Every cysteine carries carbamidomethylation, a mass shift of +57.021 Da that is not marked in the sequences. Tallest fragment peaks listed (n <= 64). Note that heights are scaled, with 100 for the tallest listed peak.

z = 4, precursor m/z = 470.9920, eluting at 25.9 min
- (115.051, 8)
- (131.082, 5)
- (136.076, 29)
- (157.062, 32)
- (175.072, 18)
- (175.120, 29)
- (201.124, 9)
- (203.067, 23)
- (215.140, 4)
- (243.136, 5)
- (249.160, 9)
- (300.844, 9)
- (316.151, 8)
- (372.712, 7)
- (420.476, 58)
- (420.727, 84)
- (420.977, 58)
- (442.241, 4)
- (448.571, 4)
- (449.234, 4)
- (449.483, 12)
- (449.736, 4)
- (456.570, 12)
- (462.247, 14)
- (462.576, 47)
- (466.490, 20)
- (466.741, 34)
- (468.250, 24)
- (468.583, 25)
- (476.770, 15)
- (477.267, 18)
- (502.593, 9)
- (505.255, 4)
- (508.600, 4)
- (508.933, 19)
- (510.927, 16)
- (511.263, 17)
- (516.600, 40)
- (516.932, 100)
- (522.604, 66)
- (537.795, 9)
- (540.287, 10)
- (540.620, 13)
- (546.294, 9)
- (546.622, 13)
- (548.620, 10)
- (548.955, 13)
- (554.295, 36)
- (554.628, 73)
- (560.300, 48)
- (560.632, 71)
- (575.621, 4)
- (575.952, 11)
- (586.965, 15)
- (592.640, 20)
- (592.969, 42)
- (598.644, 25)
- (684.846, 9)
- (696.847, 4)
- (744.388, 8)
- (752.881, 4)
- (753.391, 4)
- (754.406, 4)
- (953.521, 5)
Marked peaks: y1+ +R (175.120), y6++ (372.712), y7+++ +R (300.844), y12+++ (468.250), y13+++ +Y (522.604), y14+++ +L (560.300), y14++++ (420.476), y15+++ +D (598.644), y15++++ (449.234), b2+ +SD (203.067), b3+ +L (316.151), a2+ (175.072), precursor-H2O++++ (466.490), immonium Y (136.076), y14++++ M+1 (420.727), y14++++ M+2 (420.977), precursor-H2O++++ M+1 (466.741), y12+++ M+1 (468.583), y14+++ M+1 (560.632)
Rank 1: SDLYSSGRDRVGRQER (0.90)
Theoretical neutral mass: 1879.9249 Da
Precursor mass error: +7.4 ppm
Share of listed intensity explained: 47%
Source protein: RNA-binding motif protein, X chromosome (RBMX, P38159)

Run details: Sample organism: Homo sapiens. enzyme=trypsin. MS/MS fragmentation: HCD.